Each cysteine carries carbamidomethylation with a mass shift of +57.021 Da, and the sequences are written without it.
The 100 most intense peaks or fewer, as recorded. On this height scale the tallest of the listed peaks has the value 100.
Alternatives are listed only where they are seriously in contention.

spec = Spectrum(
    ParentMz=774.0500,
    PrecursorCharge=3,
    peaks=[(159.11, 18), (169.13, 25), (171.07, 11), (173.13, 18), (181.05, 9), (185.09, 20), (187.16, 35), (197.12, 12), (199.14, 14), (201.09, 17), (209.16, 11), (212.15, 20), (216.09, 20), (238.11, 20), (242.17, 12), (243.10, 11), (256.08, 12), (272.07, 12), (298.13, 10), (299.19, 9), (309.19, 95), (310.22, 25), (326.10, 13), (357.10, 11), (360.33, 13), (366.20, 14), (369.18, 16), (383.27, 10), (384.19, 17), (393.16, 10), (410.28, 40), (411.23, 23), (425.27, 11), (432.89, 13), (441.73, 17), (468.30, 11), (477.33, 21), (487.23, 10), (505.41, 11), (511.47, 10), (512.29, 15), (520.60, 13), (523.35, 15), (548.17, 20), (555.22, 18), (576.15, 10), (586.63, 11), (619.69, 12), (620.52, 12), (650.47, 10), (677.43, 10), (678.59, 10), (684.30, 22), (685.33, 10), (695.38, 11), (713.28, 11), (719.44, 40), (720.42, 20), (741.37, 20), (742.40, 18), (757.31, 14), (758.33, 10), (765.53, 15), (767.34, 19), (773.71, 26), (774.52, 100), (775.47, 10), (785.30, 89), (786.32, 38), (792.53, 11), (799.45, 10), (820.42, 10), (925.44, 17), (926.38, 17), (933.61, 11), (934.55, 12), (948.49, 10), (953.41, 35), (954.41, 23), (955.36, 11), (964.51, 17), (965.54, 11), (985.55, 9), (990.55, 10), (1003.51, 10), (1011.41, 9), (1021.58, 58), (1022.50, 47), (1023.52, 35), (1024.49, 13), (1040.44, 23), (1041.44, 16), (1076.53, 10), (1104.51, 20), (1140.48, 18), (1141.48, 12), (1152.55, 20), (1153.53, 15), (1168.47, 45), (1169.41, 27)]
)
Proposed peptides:
1. SR(+10.01)WDETPASQMGGSTPVLTPGK(+8.01) - 99%
Monoisotopic mass: 2319.1284 Da | Precursor mass error: -0.1 ppm | Cleavages seen: 14 of 21 | Protein match: Splicing factor 3B subunit 1 (SF3B1, O75533) | Location: 336-357 | Species: Homo sapiens | Precursor neutral mass: 2319.128 Da | Stretches of unproven order: S1-D4, E5-T6, G13-S14, P16-V17, G21-K22
Peaks accounted for: imm W (159.11), y2+ (212.15), y3+ (309.19), y4-NH3+ or b6++ (393.16), y4+ (410.28), b7++ (441.73), b8++ (477.33), y11++ (511.47), y5+ (523.35), b4+ (555.22), b11++ (650.47), b5+ or y14++ (684.30), y7+ (719.44), y7+ 13C (720.42), b6-H2O+ (767.34), b6+ (785.30), b6+ 13C (786.32), y8+ (820.42), a8+ (925.44), b8+ (953.41), b8+ 13C (954.41), y10+ (964.51), y10+ 13C (965.54), y11+ (1021.58), y11+ 13C (1022.50), b9+ (1040.44), b9+ 13C (1041.44), y12+ (1152.55), y12+ 13C (1153.53), b10+ (1168.47), b10+ 13C (1169.41)

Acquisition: Species sampled: Homo sapiens. What were the spectra measured on? Orbitrap Fusion. Fragment tolerance: 0.5 m/z.